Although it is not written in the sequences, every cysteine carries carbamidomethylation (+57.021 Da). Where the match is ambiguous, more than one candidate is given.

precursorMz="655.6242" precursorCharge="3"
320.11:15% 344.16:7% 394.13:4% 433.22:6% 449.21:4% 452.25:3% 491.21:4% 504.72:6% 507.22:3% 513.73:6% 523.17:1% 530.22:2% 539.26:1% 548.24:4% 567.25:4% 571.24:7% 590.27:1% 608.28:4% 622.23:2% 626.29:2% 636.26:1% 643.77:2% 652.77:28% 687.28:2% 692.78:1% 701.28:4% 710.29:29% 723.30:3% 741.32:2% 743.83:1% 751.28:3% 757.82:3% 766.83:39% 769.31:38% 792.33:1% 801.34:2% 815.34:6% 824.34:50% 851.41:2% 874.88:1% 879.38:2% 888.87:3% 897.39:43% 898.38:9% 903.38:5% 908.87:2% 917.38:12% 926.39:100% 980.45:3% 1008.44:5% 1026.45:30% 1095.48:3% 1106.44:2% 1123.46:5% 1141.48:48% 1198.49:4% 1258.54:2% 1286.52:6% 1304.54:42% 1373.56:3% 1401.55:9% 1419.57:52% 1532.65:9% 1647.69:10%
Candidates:
1. IGFDLDYDEKDSS(+27.99)YNR	30%
2. IGFDLDYDEKDS(+27.99)SYNR	15%
Positional isomers that this scan does not fully resolve.
Precursor neutral mass: 1963.851 Da
Marked peaks for the first candidate: DYD internal 394.13, y7^2 449.21, FDLD internal 491.21, y8-H2O^2 504.72, y8^2 513.73, DYDE internal 523.17, y4 567.25, y9^2 571.24, b10-NH3^2 590.27, y10-H2O^2 643.77, y10^2 652.77, y11-H2O^2 701.28, y11^2 710.29, y12-H2O^2 757.82, y12^2 766.83, y6 769.31, y13-H2O^2 815.34, y13^2 824.34, y14-H2O^2 888.87, y15-H2O^2 917.38, y15^2 926.39, y8-H2O 1008.44, y8 1026.45, y9 1141.48, y10-H2O 1286.52, y10 1304.54, y11-H2O 1401.55, y11 1419.57, y12 1532.65, y13 1647.69

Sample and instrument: Origin (species): Arabidopsis thaliana. Sample details: material: rosette leaf, StrepTactin affinity eluate. The enzyme used for digestion was trypsin. Acquisition instrument: Q Exactive.